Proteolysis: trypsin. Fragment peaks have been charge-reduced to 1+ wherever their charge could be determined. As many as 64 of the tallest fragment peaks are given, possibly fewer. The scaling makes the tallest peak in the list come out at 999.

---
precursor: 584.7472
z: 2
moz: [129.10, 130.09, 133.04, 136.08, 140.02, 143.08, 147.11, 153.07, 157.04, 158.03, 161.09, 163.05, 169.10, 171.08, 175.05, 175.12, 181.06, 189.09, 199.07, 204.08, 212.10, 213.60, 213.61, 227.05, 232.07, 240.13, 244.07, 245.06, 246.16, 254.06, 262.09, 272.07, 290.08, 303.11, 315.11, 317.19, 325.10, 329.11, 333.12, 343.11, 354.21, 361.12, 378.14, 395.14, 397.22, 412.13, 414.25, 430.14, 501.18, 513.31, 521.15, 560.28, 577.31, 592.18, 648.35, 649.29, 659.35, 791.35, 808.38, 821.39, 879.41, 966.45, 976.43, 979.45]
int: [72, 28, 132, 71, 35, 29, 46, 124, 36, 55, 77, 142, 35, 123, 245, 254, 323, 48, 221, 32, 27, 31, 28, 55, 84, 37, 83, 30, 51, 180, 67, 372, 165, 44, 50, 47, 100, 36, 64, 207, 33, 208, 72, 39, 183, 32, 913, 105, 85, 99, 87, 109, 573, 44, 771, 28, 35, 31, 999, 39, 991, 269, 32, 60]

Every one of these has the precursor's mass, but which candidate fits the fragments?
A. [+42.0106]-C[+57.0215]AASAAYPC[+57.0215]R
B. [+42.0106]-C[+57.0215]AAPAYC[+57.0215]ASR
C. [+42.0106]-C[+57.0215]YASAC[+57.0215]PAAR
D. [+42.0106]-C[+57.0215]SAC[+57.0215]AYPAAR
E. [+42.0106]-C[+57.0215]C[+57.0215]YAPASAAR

D
Ion matches (b and y): 2 for A, 2 for B, 5 for C, 13 for D and 4 for E.

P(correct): 0.90
Peaks accounted for:
133.04 → imm(C(cam))
136.08 → imm(Y)
143.08 → int(AA)
169.10 → int(PA)
175.05 → a1
175.12 → y1
204.08 → int(AC[+57.0215]-CO)
232.07 → int(AC[+57.0215])
240.13 → int(PAA)
246.16 → y2
262.09 → a2
272.07 → b2-H2O
290.08 → b2
303.11 → int(AC[+57.0215]A)
317.19 → y3
333.12 → a3
343.11 → b3-H2O
361.12 → b3
395.14 → int(C[+57.0215]AY)
397.22 → y4-NH3
414.25 → y4
521.15 → b4
560.28 → y5-NH3
577.31 → y5
592.18 → b5
648.35 → y6
791.35 → y7-NH3
808.38 → y7
879.41 → y8
966.45 → y9